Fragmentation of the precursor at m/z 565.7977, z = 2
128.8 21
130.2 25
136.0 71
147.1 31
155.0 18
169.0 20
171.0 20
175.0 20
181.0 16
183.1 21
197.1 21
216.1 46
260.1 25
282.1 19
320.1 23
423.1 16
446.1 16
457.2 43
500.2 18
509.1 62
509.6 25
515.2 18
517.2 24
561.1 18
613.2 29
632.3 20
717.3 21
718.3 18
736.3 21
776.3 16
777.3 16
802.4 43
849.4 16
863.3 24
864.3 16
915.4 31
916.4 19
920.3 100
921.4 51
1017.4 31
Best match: LPGSYGVYFK
P(correct): 0.99
Other possibilities: nothing close
Modified residues: none
Elemental formula: C56H79N11O14
Theoretical neutral mass: 1129.5808 Da
Share of listed intensity explained: 46%
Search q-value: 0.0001
Precursor neutral mass: 1129.581 Da
Residues the ladder does not order: G6-V7, Y8-F9
Fragment annotation:
Imm-Y	136.0
y(1)	147.1
a(2)	183.1
y(3)	457.2
b(5)-H2O or y(9)-H2O(2+)	500.2
y(9)(2+)	509.1
y(5)	613.2
y(6)	776.3
y(7)	863.3
y(7) 13C	864.3
y(8)	920.3
y(8) 13C	921.4
y(9)	1017.4

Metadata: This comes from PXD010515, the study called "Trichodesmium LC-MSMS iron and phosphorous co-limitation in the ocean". This sample is of Trichodesmium erythraeum IMS101 origin. Experimental condition: strain: IMS101. Enzyme used for proteolysis: trypsin. Which instrument? Orbitrap Fusion. Expect fragment mass errors of up to 0.5 m/z.